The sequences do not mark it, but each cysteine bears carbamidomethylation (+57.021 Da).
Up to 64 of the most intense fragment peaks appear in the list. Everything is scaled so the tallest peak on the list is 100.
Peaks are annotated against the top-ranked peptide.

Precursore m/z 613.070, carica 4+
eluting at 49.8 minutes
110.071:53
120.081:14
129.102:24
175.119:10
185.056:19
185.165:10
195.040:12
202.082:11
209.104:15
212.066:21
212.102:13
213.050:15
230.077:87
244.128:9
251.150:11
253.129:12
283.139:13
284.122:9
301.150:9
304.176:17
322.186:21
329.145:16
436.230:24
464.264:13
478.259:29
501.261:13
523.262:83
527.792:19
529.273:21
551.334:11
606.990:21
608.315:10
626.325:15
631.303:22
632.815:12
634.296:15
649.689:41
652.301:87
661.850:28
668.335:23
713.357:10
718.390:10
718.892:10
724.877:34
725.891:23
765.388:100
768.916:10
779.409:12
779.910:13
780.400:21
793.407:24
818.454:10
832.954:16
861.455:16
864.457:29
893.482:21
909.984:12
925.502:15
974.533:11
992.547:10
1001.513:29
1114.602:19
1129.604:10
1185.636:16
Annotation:
y1	175.119
y2	322.186
y4	436.230
y5	523.262
y6	652.301
y7	765.388
y8	864.457
y9	1001.513
y9++	501.261
y10	1114.602
y11	1185.636
y12++	661.850
y13++	718.390
y14++	768.916
y17++	861.455
y18++	909.984
y18+++	606.990
b2	244.128
b6	631.303
b13++	632.815
b14++	668.335
b15++	724.877
b16++	793.407
b16+++	529.273
y2-H2O	304.176
y5-H2O++	253.129
y6-H2O	634.296
int. SGG	202.082
int. HA	209.104
int. PGG	212.102
int. DN	230.077
int. IH	251.150
int. PGGA	283.139
int. NVS	301.150
int. DNV	329.145
imm(H)	110.071
imm(F)	120.081
y13++ M+1	718.892
Match: KDNVSSPGGATIHALHVLESGGFR
P(correct): 99%
Modified residues: none
Molecular formula: C106H169N33O34
Monoisotopic mass: 2448.2510 Da
Cleavages seen: 16 of 23
Protein match: Pyrroline-5-carboxylate reductase 1, mitochondrial (PYCR1, P32322)
Protein positions: 228-251
Taxon: Homo sapiens
Observed mass: 2448.251 Da

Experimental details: Taxon: Homo sapiens. Fragmentation was done with HCD.